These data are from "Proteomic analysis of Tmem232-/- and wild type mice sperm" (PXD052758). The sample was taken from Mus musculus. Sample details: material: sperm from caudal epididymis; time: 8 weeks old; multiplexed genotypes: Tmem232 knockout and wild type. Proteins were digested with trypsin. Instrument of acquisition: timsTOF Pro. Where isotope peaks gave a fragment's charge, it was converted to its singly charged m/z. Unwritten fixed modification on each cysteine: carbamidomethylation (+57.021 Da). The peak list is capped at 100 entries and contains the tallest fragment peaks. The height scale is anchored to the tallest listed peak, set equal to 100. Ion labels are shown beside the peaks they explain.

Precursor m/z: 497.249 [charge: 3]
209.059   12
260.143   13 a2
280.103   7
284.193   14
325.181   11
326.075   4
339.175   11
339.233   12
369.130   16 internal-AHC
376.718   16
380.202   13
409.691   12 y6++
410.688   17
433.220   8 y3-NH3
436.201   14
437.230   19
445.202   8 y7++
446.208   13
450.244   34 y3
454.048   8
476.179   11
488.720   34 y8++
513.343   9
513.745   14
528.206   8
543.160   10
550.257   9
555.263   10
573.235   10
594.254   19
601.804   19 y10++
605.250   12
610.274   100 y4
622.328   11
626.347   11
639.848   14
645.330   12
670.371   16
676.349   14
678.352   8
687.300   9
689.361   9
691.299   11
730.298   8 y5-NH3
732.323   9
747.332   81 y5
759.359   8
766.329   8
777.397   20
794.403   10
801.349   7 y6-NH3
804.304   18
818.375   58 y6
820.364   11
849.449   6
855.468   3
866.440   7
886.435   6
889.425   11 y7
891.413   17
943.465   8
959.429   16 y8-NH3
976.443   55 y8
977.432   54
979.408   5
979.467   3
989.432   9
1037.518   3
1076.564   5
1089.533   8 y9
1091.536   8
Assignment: TWLLSAAHCFQR (0.99)
Modifications: only the fixed ones | Share of listed intensity explained: 44% | Bond coverage: 8 of 11 | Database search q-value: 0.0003 | Protein: Inactive serine protease 39 (Prss39, O70169) | Location: 101-112 | Organism: Mus musculus | Residues whose order the peaks leave open: T1-W2, F10-R12